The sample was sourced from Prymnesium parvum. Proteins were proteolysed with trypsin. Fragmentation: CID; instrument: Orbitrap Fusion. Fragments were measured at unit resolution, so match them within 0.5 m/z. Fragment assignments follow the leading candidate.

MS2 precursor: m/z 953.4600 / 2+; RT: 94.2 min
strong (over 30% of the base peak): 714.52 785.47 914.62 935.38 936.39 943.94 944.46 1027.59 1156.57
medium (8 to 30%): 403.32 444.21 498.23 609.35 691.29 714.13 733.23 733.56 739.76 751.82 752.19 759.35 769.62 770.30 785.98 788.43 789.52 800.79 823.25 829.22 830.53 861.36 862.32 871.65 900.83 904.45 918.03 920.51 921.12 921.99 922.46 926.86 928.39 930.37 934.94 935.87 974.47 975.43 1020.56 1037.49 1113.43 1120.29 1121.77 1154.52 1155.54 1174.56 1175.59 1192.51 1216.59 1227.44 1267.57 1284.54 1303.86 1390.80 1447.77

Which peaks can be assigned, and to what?
y3 at 403.32, b6-H2O at 498.23, y6 at 714.52, b8-NH3 at 733.23, y7 at 785.47, b9-H2O at 861.36, y8 at 914.62, precursor-H2O^2 at 944.46, b10-H2O at 974.47, y9 at 1027.59, y10 at 1156.57, b12-H2O at 1174.56, b12-H2O isotope at 1175.59, b12 at 1192.51, y11 at 1303.86, y12 at 1390.80, y13 at 1447.77

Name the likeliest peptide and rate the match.
DAGNTGSFELEAPLTVER (confidence 0.99)

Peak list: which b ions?
b12.